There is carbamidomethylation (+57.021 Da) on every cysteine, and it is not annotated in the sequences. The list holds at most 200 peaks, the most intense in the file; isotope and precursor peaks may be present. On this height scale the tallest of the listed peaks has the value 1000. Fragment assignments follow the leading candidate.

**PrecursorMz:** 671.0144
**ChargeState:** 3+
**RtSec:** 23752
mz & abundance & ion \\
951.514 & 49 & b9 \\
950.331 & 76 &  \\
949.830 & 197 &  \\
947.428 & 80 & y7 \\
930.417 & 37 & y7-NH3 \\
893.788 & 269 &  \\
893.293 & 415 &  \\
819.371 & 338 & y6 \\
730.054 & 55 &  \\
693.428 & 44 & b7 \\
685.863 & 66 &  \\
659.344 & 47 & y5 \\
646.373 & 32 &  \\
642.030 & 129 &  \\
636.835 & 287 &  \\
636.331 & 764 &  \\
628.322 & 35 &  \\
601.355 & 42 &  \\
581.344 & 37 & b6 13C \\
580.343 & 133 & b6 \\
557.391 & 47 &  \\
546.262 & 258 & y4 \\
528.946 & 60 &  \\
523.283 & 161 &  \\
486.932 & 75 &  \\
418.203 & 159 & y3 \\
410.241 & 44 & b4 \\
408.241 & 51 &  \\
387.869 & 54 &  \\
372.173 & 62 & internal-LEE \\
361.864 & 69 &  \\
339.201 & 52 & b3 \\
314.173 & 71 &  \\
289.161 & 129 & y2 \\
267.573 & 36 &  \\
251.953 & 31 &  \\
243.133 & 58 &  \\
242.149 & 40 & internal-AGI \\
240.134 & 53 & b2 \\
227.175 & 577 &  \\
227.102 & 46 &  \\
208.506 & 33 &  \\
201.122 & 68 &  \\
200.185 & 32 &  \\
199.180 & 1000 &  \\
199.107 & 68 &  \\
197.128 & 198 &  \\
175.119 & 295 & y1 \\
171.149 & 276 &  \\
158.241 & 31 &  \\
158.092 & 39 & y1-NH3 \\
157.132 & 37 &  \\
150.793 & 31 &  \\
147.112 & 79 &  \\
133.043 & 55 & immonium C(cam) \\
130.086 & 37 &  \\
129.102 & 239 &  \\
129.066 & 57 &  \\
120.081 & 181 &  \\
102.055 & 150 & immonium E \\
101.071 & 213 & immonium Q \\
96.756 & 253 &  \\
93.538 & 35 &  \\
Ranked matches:
- (pyro)-QKVAGILEEIQCLQENR 99%
Modifications: cyclisation to pyroglutamate on the N-terminus
Chemical formula: C85H143N25O29S
Precursor error: +0.5 ppm
Intensity explained: 27%
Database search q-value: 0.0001
Protein: Dolichyl-diphosphooligosaccharide--protein glycosyltransferase subunit 1 (TRIADDRAFT_56383, B3RXZ4)
Position in protein: 405-421
Measured neutral mass: 2010.021 Da
Order not shown by the fragments: Q1-K2, G5-I6

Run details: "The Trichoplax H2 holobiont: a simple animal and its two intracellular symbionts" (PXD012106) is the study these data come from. Source organism: Trichoplax sp. H2. Experimental condition: material: whole animals. Enzymatic digestion was performed using trypsin. Acquired on Q Exactive with HCD.